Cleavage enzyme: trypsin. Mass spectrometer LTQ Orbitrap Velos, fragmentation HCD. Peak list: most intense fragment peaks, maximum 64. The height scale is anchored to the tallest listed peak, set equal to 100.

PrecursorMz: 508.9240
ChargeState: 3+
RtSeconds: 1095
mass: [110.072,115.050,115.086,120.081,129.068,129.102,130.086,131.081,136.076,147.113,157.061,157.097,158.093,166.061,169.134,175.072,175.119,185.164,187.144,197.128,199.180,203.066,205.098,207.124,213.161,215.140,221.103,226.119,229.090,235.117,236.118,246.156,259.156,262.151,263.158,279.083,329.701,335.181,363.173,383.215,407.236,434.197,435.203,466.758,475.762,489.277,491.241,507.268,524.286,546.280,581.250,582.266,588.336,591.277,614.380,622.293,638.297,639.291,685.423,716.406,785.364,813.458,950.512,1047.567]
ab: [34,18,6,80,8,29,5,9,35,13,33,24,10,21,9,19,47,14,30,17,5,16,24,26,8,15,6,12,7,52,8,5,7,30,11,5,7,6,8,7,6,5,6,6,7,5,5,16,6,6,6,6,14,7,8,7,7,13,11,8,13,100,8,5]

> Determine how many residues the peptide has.
It has 14 residues.

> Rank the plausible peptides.
SDFGAPHPQVQSVR
Confidence: confident, 99%

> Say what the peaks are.
813.458 [y7] | 120.081 [imm F] | 175.119 [y1] | 110.072 [imm H] | 175.072 [a2] | 203.066 [b2] | 226.119 [internal-GAP] | 158.093 [y1-NH3] | 950.512 [y8] | 716.406 [y6] | 475.762 [y8++] | 407.236 [y7++] | 524.286 [y9++] | 466.758 [y8-H2O++] | 1047.567 [y9] | 489.277 [y4]